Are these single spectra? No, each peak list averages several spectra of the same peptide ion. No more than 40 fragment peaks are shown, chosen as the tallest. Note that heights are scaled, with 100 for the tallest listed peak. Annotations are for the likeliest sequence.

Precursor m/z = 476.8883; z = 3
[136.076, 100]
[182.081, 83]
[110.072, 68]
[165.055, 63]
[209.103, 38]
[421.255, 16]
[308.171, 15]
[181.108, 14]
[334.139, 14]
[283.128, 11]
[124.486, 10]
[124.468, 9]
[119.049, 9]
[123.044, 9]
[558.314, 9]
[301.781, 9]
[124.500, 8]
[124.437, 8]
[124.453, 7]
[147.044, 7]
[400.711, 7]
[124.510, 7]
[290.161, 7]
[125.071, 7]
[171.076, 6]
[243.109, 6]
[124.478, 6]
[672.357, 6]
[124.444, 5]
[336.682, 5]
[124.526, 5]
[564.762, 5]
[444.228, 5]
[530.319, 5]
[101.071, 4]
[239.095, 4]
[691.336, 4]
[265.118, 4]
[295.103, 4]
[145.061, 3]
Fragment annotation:
y1 +Y 182.081
y2 +T 283.128
b2 +HA 209.103
b3 +V 308.171
b4 +I 421.255
b5 +H 558.314
b6 +N 672.357
b6^2 336.682
b7^2 +Q 400.711
b8^2 +S 444.228
y2-H2O 265.118
b3-H2O 290.161
b11-H2O^2 564.762
a2 181.108
a5 530.319
GS internal 145.061
NQ internal 243.109
imm Q 101.071
imm H 110.072
imm Y 136.076
Candidate: HAVIHNQSN(+0.98)GSTY
Conf.: 99%
Monoisotopic mass: 1427.6430 Da; Source protein: 2-oxoglutarate dehydrogenase E1 component (sucA, P0AFG3); Location: 627-639; Residues whose order the peaks leave open: H1-A2, N9-S11

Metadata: The analysed material came from Escherichia coli. Precursors were fragmented using HCD.